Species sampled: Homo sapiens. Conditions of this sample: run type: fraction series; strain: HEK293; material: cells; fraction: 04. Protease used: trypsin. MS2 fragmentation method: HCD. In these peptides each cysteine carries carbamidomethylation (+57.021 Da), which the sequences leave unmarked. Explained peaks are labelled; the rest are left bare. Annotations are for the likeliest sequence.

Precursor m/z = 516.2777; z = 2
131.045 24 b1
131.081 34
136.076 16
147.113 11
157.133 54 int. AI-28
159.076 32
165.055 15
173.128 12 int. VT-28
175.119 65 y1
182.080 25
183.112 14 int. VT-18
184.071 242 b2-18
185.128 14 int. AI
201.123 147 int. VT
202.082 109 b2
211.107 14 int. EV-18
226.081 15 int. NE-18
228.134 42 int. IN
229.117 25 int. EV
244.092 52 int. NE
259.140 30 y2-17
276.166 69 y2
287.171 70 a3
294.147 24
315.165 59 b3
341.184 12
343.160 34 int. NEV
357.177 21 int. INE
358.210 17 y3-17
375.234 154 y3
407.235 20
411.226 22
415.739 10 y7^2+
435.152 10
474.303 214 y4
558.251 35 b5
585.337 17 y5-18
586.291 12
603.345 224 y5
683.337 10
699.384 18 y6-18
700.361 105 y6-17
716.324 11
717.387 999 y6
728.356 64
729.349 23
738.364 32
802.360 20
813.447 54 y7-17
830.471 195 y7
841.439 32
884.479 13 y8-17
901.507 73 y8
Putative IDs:
1. (+43.01)-SAINEVVTR	99%
Modified residues: carbamylation on the N-terminus
Elemental formula: C42H74N14O16
Calculated monoisotopic mass: 1030.5407 Da
Error: +0.1 ppm
Share of listed intensity explained: 88%
Bond coverage: 8 of 8
Protein: Large ribosomal subunit protein eL31 (RPL31, P62899)
Species: Homo sapiens
Residues the ladder does not order: none